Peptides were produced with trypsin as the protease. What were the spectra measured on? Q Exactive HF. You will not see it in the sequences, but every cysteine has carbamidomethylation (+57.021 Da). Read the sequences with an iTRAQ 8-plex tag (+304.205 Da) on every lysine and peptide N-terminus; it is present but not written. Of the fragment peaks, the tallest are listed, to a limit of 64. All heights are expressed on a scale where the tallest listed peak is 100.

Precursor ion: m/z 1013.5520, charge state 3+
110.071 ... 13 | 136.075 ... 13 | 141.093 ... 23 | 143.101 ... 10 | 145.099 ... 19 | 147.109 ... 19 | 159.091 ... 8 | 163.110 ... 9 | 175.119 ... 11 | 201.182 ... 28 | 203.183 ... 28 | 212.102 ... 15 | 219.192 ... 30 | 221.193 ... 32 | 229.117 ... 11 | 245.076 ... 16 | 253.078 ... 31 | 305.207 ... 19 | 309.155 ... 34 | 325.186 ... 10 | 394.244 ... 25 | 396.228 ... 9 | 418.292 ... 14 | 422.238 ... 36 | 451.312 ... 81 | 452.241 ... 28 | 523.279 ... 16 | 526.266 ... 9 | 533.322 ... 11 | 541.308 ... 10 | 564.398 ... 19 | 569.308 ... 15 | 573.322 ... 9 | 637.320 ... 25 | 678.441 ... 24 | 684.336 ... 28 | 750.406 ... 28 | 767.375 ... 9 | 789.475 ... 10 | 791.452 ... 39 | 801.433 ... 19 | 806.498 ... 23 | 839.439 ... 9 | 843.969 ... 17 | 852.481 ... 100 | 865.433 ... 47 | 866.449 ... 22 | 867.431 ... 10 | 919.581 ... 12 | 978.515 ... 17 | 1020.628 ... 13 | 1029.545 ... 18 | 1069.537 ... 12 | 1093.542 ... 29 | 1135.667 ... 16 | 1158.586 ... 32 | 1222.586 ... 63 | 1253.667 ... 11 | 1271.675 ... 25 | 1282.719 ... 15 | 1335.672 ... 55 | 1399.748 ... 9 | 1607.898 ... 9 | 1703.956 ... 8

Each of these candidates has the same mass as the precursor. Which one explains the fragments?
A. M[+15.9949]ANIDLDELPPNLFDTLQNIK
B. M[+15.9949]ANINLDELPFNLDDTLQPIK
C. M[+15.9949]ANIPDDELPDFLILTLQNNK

Option A, M[+15.9949]ANIDLDELPPNLFDTLQNIK. b and y ions matched in the spectrum: 19 for A, 7 for B and 5 for C.

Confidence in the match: confident
Fragment matches:
y12^2	852.481
y1	451.312
b8	1222.586
b9	1335.672
b5	865.433
int LPPN	422.238
int PPN	309.155
b8-64	1158.586
b7	1093.542
b4	750.406
b1	452.241
b3	637.320
b9-64	1271.675
y3	678.441
y4	806.498
y2	564.398
y18^3	801.433
b7-64	1029.545
y12-17^2	843.969
b6	978.515
int DE	245.076
y7	1135.667
b2	523.279
y8	1282.719
int PN	212.102
int PPNLF	569.308
y6	1020.628
y5	919.581
int ID	229.117
y4-17	789.475
int PNL	325.186
b3-64	573.322
y12	1703.956